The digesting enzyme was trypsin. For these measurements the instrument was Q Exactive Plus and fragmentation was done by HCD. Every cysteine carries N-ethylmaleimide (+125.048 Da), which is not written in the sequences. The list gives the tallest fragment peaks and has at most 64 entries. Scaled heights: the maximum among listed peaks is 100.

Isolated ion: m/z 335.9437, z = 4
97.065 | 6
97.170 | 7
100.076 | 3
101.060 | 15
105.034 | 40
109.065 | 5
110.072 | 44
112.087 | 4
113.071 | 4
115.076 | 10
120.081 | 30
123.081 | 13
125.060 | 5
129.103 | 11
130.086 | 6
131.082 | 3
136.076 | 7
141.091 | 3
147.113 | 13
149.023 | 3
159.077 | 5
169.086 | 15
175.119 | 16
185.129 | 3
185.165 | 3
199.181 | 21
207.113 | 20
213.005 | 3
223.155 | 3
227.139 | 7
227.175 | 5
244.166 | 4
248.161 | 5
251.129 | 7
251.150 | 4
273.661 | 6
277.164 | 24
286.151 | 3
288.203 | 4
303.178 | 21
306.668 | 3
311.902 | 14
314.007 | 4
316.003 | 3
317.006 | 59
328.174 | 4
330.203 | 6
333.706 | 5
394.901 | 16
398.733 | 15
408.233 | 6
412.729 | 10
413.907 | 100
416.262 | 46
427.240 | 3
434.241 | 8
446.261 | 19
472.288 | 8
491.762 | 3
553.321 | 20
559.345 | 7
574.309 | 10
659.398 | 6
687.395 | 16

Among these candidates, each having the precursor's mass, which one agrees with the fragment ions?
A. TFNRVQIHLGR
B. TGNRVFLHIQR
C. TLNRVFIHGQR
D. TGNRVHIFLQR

Final answer: B, TGNRVFLHIQR.

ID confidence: 99%
Annotated peaks:
110.072 imm(H)
112.087 imm(R-NH3)
120.081 imm(F)
131.082 a2
159.077 b2
175.119 y1
223.155 internal-LH-CO
251.150 internal-LH
277.164 y4²⁺
286.151 y2-NH3
303.178 y2
328.174 internal-GNR
333.706 y5²⁺
394.901 y9³⁺
413.907 y10³⁺
416.262 y3
427.240 internal-GNRV
553.321 y4